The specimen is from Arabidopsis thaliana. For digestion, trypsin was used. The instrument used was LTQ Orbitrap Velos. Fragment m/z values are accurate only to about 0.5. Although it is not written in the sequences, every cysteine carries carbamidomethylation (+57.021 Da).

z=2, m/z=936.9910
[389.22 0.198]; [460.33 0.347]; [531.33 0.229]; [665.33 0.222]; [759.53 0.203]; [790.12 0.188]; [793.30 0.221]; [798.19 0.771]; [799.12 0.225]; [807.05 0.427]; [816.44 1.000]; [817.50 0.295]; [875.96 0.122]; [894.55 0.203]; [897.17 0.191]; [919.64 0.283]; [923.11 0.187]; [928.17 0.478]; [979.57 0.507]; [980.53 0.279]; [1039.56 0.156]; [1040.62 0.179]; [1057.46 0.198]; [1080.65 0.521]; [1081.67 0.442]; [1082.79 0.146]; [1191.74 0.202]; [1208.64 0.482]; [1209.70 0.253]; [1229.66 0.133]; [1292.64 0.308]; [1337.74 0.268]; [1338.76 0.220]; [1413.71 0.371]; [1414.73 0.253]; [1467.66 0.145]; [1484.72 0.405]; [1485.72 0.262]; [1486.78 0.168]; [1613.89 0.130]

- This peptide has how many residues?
  16 residues.

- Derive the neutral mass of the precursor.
  1871.967 Da; that is (m/z − 1.00728) times 2.

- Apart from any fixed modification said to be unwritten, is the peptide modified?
  Nope.

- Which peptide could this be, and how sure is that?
  FIQFEQTYGDLASILK
Assignment confidence: 0.99

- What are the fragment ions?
  b3 at 389.22; y4 at 460.33; y5 at 531.33; b5 at 665.33; y7 at 759.53; b6 at 793.30; y14^2 at 807.05; y8 at 816.44; y8 13C at 817.50; b7 at 894.55; parent-H2O^2 at 928.17; y9 at 979.57; y9 13C at 980.53; b8-H2O at 1039.56; b8 at 1057.46; y10 at 1080.65; y10 13C at 1081.67; y11 at 1208.64; y11 13C at 1209.70; b10 at 1229.66; y12 at 1337.74; y12 13C at 1338.76; b12 at 1413.71; b12 13C at 1414.73; y13-NH3 at 1467.66; y13 at 1484.72; y13 13C at 1485.72; b14 at 1613.89